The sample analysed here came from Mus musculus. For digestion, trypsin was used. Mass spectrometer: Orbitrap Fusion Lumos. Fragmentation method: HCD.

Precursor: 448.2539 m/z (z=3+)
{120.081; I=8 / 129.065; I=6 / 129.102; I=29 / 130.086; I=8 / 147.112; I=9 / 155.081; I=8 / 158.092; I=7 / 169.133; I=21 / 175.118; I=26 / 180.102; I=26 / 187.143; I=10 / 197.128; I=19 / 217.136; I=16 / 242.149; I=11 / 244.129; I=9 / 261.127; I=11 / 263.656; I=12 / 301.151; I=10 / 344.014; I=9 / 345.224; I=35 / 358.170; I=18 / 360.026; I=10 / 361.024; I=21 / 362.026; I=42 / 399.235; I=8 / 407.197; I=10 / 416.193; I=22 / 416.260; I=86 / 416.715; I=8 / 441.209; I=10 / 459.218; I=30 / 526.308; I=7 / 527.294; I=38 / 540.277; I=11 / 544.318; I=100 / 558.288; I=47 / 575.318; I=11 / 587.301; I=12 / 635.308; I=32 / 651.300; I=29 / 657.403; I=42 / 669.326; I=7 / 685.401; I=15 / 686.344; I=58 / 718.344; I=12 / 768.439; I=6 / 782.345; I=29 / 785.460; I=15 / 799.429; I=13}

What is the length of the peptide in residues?
11 residues.

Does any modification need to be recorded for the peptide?
Yes, this peptide carries a diglycine remnant of ubiquitin on K1.

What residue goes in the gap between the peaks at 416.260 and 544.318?
The residue mass of glutamine (Q) is 128.059, which matches the gap of 128.058.

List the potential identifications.
K(gg)DTVQIQAGLR
ID confidence: firm, 99%
Lower-ranked matches: -

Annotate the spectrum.
y(1)	175.12
y(3)	345.22
y(4)	416.26
y(5)	544.32
y(6)	657.40
y(7)	785.46
b(2)	358.17
b(3)	459.22
b(4)	558.29
b(5)	686.34
b(6)	799.43
y(1)-NH3	158.09
y(4)-NH3	399.24
y(5)-NH3	527.29
y(7)-NH3	768.44
b(3)-H2O	441.21
b(4)-H2O	540.28
AG internal	129.07
QI internal	242.15

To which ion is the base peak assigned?
Assignment for m/z 544.318: y(5), i.e. the last 5 residues (QAGLR), charge 1+.

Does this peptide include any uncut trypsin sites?
No, none.

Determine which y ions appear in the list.
y1, y3, y4, y5, y6 and y7.

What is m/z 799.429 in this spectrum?
It is b(6) at m/z 799.429: the first 6 residues (KDTVQI), charge 1+.